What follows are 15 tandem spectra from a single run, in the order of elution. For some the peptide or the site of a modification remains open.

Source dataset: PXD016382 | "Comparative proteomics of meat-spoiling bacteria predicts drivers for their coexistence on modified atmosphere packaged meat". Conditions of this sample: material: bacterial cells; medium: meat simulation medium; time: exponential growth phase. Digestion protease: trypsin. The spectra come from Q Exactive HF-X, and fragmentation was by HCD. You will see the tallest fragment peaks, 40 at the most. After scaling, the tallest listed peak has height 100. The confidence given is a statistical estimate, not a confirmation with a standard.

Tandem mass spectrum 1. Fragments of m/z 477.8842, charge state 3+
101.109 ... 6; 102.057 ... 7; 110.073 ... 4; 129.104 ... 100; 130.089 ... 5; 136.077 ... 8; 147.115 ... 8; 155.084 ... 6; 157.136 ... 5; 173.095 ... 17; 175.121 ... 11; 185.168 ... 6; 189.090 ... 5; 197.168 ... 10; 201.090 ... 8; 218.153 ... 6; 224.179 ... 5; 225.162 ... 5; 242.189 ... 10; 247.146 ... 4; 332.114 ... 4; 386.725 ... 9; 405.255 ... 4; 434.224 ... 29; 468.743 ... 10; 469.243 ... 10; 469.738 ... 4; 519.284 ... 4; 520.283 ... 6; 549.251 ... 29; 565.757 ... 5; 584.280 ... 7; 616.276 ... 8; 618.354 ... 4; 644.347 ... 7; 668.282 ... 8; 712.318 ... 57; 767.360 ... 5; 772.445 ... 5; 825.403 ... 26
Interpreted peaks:
110.073  Imm-H
173.095  a2
175.121  y1
201.090  b2
565.757  y9 2+
616.276  y10 2+
Ranking:
#1 AETDDVNHM(ox)LDR: 90%
Modified residues: oxidation on M9
Precursor mass error: +14.8 ppm
Bond coverage: 3 of 11

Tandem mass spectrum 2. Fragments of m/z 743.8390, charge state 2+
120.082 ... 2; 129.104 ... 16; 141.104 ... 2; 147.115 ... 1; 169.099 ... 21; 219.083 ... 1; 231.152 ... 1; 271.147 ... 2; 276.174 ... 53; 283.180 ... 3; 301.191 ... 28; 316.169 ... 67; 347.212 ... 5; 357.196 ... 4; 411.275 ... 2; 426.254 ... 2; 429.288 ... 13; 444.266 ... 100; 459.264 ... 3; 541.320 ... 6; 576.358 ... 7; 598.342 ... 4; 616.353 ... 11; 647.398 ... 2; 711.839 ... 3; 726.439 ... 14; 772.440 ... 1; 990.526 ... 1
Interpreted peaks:
129.104  y1-H2O
147.115  y1
219.083  b2
459.264  y4
772.440  y7
Ranking:
#1 SMMM(ox)SMGQKPSQK: 50%
#2 SMM(ox)MSMGQKPSQK: 20%
#3 SMMMSM(ox)GQKPSQK: 20%
The site of the modification is ambiguous.

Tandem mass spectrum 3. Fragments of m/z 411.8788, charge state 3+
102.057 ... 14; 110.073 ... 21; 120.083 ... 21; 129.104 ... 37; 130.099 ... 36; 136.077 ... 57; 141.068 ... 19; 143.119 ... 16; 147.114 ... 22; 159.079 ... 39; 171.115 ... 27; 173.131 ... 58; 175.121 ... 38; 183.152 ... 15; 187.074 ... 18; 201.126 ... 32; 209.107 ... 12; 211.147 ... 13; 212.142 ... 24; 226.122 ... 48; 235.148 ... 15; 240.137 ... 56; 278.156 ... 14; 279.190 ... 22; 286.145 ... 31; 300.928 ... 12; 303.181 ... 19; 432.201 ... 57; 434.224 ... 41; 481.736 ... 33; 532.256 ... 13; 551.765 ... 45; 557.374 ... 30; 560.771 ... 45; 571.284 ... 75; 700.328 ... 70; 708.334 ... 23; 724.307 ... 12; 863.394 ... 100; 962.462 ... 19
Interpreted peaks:
102.057  Imm-E
110.073  Imm-H
136.077  Imm-Y
141.068  internal-GT-H2O
143.119  a2
159.079  internal-GT
171.115  b2
173.131  internal-TV-CO
175.121  y1
201.126  internal-TV
286.145  y4 2+
303.181  y2
432.201  y6 2+
434.224  y3
481.736  y7 2+
532.256  y8 2+
551.765  y9-H2O 2+
560.771  y9 2+
571.284  y4
700.328  y5
863.394  y6
962.462  y7
Ranking:
#1 IGTVYEHMQR: 99%
Modified residues: none
Precursor mass error: +14.1 ppm
Bond coverage: 9 of 9

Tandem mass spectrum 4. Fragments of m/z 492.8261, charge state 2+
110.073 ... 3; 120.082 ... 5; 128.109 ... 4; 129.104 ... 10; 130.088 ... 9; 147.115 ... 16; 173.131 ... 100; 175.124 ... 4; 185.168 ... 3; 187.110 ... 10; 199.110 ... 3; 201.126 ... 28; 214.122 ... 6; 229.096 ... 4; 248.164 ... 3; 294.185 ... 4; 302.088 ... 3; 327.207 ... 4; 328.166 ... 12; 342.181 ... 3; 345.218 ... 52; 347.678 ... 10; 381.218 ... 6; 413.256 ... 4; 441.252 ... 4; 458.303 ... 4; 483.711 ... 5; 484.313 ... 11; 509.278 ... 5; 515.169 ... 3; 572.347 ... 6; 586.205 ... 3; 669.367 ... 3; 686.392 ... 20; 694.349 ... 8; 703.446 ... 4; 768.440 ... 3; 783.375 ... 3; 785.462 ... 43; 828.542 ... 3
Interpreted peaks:
484.313  p-NH3 2+
828.542  y7
Ranking:
#1 RVIQILSR: 60%
#2 anything else: 40%

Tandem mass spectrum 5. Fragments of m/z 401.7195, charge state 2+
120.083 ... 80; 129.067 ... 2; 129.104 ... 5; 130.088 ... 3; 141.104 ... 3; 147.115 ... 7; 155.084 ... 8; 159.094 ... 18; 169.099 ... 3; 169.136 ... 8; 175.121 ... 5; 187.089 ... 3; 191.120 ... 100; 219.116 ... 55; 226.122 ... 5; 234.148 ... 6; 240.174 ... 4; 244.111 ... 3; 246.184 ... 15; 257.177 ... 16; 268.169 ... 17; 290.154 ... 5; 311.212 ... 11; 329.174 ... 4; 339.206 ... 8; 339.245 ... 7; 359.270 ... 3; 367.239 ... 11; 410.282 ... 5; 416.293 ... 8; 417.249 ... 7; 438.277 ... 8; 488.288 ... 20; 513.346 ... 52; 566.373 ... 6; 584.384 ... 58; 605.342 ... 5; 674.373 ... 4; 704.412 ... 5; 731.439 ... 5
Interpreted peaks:
129.067  b2
159.094  Imm-W
175.121  y1
329.174  y5-NH3 2+
417.249  y3
488.288  y4
674.373  y5
Ranking:
#1 AGWALER: 90%
Modified residues: none
Precursor mass error: +13.8 ppm
Bond coverage: 4 of 6

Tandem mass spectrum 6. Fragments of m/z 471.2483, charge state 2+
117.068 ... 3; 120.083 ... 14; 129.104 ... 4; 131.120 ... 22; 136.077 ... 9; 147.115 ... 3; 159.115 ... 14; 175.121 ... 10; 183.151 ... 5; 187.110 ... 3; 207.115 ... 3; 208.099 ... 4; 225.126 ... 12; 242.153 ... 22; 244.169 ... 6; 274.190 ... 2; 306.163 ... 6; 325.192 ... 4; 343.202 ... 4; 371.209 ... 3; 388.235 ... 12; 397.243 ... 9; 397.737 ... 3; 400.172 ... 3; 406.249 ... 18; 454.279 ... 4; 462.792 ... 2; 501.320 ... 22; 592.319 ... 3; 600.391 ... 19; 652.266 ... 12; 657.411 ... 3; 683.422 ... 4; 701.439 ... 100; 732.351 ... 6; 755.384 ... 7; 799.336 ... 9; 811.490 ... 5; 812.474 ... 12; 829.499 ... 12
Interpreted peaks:
136.077  Imm-Y
147.115  y1
159.115  a2
187.110  b2
592.319  y6
755.384  y7
Ranking:
#1 SVYGSMLGK: 90%
Modified residues: none
Precursor mass error: +14.1 ppm
Bond coverage: 3 of 8

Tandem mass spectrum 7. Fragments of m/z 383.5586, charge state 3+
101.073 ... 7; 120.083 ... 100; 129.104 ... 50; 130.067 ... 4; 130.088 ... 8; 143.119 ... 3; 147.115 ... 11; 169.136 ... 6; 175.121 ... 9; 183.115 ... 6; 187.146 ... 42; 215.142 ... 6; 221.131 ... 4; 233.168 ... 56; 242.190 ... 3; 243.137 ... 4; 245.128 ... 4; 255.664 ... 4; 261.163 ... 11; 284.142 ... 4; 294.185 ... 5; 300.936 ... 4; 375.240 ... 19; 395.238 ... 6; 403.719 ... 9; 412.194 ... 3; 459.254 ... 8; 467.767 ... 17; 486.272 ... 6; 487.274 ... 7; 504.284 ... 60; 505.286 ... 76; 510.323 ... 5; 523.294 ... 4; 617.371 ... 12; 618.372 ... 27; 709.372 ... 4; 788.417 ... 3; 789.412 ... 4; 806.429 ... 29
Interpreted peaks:
101.073  Imm-Q
120.083  Imm-F
129.104  y1-H2O
130.088  y1-NH3
147.115  y1
187.146  a2
215.142  b2
242.190  internal-LK
284.142  internal-PW
294.185  y2
395.238  y3
403.719  y6 2+
459.254  y7-NH3 2+
467.767  y7 2+
505.286  y4-H2O
523.294  y4
709.372  y5
788.417  y6-H2O
806.429  y6
Ranking:
#1 TLKPWQTFK: 99%
Modified residues: none
Precursor mass error: +13.0 ppm
Bond coverage: 7 of 8
Protein: Uncharacterized protein (C122C_1299, A0ABP2B4V9)
Position in protein: 220-228
Organism: Leuconostoc gasicomitatum

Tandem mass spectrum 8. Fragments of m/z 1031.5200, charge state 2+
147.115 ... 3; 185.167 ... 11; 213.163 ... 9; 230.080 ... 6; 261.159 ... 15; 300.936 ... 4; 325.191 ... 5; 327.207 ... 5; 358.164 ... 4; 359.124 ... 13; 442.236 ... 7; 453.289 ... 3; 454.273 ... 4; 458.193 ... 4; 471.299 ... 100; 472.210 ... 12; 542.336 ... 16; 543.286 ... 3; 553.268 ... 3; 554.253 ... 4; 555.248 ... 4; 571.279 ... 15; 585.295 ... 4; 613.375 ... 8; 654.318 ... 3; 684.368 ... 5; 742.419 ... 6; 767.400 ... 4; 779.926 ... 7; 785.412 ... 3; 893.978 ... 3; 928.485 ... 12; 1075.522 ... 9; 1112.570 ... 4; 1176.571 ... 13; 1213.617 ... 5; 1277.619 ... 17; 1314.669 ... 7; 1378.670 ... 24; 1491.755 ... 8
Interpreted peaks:
147.115  y1
185.167  a2
213.163  b2
230.080  internal-ND
261.159  y2
325.191  internal-PLN
327.207  b3
358.164  internal-DEL
359.124  internal-NDE
442.236  b4
453.289  y4-H2O
454.273  y4-NH3
458.193  internal-VNDE
471.299  y4
472.210  internal-NDEL
542.336  y5
543.286  a5
553.268  b5-H2O
554.253  b5-NH3
571.279  b5
613.375  y6
684.368  b6
742.419  y7
767.400  b7-H2O
785.412  b7
928.485  y9
1075.522  y10
1112.570  y11-CH4SO
1176.571  y11
1213.617  y12-CH4SO
1277.619  y12
1314.669  y13-CH4SO
1378.670  y13
1491.755  y14
Ranking:
#1 IVNDELTTTM(ox)GEEAAPLNK: 99%
Modified residues: oxidation on M10
Precursor mass error: +15.4 ppm
Bond coverage: 15 of 18
Protein: Signal recognition particle protein (ffh, A0A9Q3SYS5)
Position in protein: 78-96
Organism: Leuconostoc gasicomitatum

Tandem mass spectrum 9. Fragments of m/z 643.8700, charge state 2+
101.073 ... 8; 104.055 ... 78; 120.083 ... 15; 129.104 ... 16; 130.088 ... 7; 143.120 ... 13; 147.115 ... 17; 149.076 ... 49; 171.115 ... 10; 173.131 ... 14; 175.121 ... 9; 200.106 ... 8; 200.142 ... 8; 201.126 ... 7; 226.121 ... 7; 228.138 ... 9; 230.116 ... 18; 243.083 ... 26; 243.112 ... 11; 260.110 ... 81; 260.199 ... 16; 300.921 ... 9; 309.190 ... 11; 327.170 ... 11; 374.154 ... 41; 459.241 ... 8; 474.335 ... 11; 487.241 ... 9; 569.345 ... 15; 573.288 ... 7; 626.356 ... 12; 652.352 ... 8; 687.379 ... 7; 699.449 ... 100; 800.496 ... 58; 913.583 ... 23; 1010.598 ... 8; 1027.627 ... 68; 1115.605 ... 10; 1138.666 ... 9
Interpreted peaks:
101.073  Imm-Q
104.055  Imm-M
129.104  y1-H2O
130.088  y1-NH3
147.115  y1
200.142  internal-NL-CO
226.121  internal-PQ
228.138  internal-NL
230.116  internal-QT
243.083  b2-NH3
243.112  internal-QN
260.110  b2
260.199  y2
327.170  internal-TPQ
374.154  b3
459.241  a4
474.335  y4
487.241  b4
569.345  y10-H2O 2+
699.449  y6
800.496  y7
913.583  y8
1010.598  y9-NH3
1027.627  y9
1138.666  y10-NH3
Ranking:
#1 MQNLTPQTILK: 99%
Modified residues: none
Precursor mass error: +14.8 ppm
Bond coverage: 7 of 10

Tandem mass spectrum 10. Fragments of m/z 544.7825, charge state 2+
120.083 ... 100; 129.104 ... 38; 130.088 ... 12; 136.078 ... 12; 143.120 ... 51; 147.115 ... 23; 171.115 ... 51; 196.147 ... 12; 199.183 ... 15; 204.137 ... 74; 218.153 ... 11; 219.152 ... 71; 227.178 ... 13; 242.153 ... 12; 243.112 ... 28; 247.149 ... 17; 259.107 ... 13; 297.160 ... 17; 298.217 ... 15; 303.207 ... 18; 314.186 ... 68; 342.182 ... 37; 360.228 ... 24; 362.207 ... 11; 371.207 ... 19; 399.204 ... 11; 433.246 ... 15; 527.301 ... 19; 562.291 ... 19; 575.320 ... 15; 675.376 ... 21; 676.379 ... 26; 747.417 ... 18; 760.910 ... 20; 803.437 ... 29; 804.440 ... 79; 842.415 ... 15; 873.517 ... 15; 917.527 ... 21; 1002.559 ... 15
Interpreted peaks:
120.083  Imm-F
219.152  a2
842.415  y7
Ranking:
#1 FVSFANKFE: 60%
#2 anything else: 40%

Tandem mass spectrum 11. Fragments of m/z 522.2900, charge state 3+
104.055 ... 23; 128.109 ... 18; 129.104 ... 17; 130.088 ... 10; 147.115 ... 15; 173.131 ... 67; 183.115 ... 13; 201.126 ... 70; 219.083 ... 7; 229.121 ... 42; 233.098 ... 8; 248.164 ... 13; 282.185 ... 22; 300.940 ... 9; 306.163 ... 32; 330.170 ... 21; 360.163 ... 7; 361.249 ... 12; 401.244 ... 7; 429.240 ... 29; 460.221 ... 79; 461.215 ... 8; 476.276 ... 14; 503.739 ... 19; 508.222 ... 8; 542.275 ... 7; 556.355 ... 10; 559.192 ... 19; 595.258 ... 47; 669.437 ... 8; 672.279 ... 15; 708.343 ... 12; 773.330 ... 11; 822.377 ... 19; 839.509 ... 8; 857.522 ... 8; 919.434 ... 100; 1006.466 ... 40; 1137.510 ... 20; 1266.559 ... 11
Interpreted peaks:
104.055  Imm-M
306.163  y2
508.222  y4
556.355  b6
595.258  y5
669.437  b7
708.343  y6
839.509  b9-H2O
857.522  b9
Ranking:
#1 KSGLLGLSTISSDMR: 45%
#2 KSGLLGISTISSDMR: 45%
The sequence fits with Ile and with Leu.

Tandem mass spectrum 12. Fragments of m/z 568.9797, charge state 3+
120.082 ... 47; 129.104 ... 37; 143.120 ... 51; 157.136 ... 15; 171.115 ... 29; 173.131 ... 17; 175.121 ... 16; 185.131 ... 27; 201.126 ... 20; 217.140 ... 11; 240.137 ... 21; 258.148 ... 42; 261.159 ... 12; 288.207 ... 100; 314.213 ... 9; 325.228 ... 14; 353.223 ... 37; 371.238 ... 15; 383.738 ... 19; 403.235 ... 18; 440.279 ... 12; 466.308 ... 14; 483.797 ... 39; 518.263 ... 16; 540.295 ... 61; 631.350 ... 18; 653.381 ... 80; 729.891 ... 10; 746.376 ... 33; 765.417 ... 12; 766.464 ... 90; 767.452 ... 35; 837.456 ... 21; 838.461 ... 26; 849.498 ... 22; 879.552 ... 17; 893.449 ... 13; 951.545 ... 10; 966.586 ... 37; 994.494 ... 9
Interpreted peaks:
120.082  Imm-F
129.104  y1-H2O
261.159  y2
518.263  y4
631.350  y5
746.376  y6
893.449  y7
994.494  y8
Ranking:
#1 IKIDLQTFDLEQNK: 90%
Modified residues: none
Precursor mass error: +4.6 ppm
Bond coverage: 6 of 13
Probable co-eluting peptide: GLSILLHDLR (2+), giving b2 171.115, y1 175.121, b3 258.148, y2 288.207, y3 403.235, y4 540.295, y5 653.381, y6 766.464, b8 849.498, y7 879.552, y8 966.586

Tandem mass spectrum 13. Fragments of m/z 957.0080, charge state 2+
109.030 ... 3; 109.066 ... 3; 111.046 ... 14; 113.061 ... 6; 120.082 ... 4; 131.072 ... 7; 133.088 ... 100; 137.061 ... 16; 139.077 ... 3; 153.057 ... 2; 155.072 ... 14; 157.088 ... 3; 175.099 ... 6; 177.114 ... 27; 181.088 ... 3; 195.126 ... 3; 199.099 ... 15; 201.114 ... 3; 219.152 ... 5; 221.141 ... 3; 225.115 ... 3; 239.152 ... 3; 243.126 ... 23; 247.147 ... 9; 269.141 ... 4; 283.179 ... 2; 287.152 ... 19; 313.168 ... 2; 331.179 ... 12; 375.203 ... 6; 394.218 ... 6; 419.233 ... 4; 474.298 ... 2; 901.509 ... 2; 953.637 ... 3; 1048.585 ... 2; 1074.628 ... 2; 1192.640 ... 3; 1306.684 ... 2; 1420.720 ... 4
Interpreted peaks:
120.082  Imm-F
219.152  a2
247.147  b2
394.218  b3
474.298  y4
901.509  y8
1048.585  y9
1192.640  y11
1306.684  y12
1420.720  y13
Ranking:
#1 VFFVNNGSFAEQVVVEK: 90%
Modified residues: none
Precursor mass error: +14.8 ppm
Bond coverage: 8 of 16
Protein: Quinone oxidoreductase (C122C_0016, A0ABM9V539)
Position in protein: 75-91
Organism: Leuconostoc gasicomitatum

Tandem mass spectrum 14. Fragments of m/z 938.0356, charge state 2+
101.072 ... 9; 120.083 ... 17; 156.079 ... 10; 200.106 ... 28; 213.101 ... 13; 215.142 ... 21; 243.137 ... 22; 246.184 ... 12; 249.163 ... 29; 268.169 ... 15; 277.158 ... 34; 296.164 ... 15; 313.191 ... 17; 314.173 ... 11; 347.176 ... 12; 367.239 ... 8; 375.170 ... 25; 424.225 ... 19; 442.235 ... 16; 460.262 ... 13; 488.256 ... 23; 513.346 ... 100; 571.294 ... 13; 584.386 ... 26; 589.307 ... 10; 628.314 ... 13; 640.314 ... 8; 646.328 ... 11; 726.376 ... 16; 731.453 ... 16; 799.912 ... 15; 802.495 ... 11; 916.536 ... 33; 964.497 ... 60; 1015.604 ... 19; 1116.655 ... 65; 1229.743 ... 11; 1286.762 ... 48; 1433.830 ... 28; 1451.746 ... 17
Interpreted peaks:
101.072  Imm-Q
120.083  Imm-F
200.106  internal-AQ
215.142  a2
243.137  b2
246.184  y2
268.169  internal-PGI
296.164  b3-H2O
313.191  internal-LAQ
314.173  b3
347.176  internal-AQF
367.239  internal-PGIV
424.225  b4-H2O
442.235  b4
460.262  internal-LAQF
513.346  y5
571.294  b5-H2O
584.386  y6
589.307  b5
628.314  b6-H2O
646.328  b6
731.453  y7
802.495  y8
916.536  y9
1015.604  y10
1116.655  y11
1229.743  y12
1286.762  y13
1433.830  y14
Ranking:
#1 ELAQFGITVNAFAPGIVK: 99%
Modified residues: none
Precursor mass error: +14.1 ppm
Bond coverage: 13 of 17

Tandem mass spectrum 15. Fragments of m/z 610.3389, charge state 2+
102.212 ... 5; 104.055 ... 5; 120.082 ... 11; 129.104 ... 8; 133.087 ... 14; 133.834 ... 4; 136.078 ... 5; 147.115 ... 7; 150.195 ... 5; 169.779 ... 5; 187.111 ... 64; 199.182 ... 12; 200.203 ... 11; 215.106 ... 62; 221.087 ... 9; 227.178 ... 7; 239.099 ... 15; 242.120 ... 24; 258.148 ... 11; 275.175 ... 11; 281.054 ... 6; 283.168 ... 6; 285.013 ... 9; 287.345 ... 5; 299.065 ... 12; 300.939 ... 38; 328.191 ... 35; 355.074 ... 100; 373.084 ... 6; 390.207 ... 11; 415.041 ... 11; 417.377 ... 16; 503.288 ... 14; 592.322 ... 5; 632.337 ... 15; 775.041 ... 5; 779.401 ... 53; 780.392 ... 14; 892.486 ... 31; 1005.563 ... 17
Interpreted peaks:
120.082  Imm-F
129.104  y1-H2O
147.115  y1
187.111  a2
199.182  internal-LL-CO
215.106  b2
227.178  internal-LL
258.148  y2-NH3
275.175  y2
328.191  b3
390.207  y6 2+
503.288  y4
632.337  y5
779.401  y6
892.486  y7
1005.563  y8
Ranking:
#1 DVLLFELDQK: 99%
Modified residues: none
Precursor mass error: +11.2 ppm
Bond coverage: 7 of 9
Protein: Aldehyde-alcohol dehydrogenase (adhE, A0AB35G039)
Position in protein: 342-351
Organism: Leuconostoc gelidum